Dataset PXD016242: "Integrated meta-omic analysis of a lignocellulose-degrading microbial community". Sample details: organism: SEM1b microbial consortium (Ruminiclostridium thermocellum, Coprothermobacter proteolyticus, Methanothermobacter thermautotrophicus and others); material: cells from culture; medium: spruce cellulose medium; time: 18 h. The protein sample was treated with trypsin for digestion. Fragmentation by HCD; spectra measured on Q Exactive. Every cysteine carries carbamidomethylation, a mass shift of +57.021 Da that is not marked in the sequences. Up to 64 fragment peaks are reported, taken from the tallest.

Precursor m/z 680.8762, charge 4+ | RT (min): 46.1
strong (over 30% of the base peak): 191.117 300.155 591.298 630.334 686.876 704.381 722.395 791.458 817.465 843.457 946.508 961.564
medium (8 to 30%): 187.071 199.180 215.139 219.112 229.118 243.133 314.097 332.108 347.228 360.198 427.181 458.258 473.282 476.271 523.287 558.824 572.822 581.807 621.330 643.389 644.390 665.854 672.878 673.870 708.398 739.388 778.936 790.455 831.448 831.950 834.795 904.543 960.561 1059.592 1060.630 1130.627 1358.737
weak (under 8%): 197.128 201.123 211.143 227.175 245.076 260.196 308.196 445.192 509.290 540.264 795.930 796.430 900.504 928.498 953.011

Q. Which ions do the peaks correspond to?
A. {"y2": 260.196, "y3": 347.228, "y4": 476.271, "y5": 591.298, "y6": 704.381, "y7": 817.465, "y8": 946.508, "y9": 1059.592, "y10": 1130.627, "y12": 1358.737, "y22+++": 834.795, "b2": 219.112, "b13++": 739.388, "b14++": 795.930, "b15++": 831.448, "y4-H2O": 458.258, "y8-H2O": 928.498, "a2": 191.117, "internal PPL": 308.196, "internal DES-H2O": 314.097, "internal DES": 332.108, "internal LDES": 445.192, "b14++ isotope": 796.430, "b15++ isotope": 831.950}

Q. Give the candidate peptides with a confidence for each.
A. FAPPLTLKEEHVDIAIEILDESIK
Estimated confidence: firm, 99%
Probable co-eluting peptide: GEIVGLFGLIGAGR, charge 2, m/z 679.89; its peaks: b2 187.071, b3 300.155, y4 360.198, y5 473.282, y7 643.389, y8 790.455, y10 960.561